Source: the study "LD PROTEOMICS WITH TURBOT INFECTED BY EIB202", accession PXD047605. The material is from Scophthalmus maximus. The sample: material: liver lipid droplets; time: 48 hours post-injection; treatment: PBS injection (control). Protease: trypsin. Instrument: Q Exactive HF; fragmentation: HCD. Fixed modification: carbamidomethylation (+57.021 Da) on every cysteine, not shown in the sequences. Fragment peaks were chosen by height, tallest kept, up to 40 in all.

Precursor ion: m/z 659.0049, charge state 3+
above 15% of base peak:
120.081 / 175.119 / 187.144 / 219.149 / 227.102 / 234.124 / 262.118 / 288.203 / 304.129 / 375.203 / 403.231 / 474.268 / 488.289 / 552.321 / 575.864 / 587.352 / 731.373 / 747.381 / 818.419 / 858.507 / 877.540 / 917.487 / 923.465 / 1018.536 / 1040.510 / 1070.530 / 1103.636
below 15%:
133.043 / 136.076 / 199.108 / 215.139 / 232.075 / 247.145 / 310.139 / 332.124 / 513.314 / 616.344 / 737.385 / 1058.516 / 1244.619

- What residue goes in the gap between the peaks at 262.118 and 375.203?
  Taking the difference yields 113.085, in agreement with leucine or isoleucine (L/I), residue mass 113.084.

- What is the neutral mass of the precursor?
  Neutral mass: 1973.993 Da; formula: (m/z − 1.00728) × 3.

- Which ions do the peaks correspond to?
  y7	818.419
y6	747.381
y2	288.203
b3	375.203
a2	234.124
y5	587.352
y4	474.268
b2	262.118
Imm-F	120.081
b6	731.373
y8	917.487
internal PE	227.102
y9	1018.536
b9-H2O	1040.510
y1	175.119
y3	403.231
b4	488.289
b9	1058.516
Imm-C(cam)	133.043
internal AC	232.075
internal PE-CO	199.108
b5	616.344

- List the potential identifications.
  NFLLQDPETVACIADLR
Posterior probability: 0.99